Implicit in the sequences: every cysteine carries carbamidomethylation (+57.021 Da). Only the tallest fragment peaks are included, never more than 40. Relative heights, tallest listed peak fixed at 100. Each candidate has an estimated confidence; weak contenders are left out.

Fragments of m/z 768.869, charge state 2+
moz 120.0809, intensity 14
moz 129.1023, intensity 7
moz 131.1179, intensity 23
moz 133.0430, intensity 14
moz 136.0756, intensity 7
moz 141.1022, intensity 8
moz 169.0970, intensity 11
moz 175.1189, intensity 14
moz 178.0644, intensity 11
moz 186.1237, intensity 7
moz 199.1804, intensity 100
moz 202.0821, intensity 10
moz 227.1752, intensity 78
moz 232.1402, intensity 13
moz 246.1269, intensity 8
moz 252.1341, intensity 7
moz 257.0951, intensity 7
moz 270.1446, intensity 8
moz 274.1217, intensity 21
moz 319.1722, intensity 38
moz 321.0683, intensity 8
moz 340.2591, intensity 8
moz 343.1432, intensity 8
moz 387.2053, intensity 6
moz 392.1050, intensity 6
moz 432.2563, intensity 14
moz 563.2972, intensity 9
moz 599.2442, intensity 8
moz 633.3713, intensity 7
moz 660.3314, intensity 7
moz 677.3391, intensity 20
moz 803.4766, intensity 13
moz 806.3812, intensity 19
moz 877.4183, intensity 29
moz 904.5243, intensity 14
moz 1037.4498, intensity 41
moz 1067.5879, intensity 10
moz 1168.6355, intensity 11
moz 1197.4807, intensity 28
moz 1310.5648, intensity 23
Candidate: LILCCAENMISGR (confidence 99%)
Share of listed intensity explained: 73%
Backbone bonds with an ion: 11 of 12
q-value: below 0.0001
Measured neutral mass: 1535.723 Da
Residues the ladder does not order: none
Ions assigned: 133.04 imm C(cam); 175.12 y1; 199.18 a2; 227.18 b2; 232.14 y2; 246.13 internal LC-CO; 274.12 internal LC; 319.17 y3; 321.07 internal CC; 340.26 b3; 387.21 internal ILC; 392.11 internal CCA; 432.26 y4; 563.30 y5; 599.24 y10++; 677.34 y6; 806.38 y7; 877.42 y8; 1037.45 y9; 1197.48 y10; 1310.56 y11

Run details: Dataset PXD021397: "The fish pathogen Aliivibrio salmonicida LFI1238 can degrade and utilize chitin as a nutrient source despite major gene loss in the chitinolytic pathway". Species sampled: Aliivibrio salmonicida LFI1238. Experimental condition: strain: LFI1238; medium: minimal medium with 1% beta-chitin as sole carbon source; time: mid-exponential phase. The peptides result from digestion with trypsin. How were the spectra acquired? On Q Exactive, using HCD.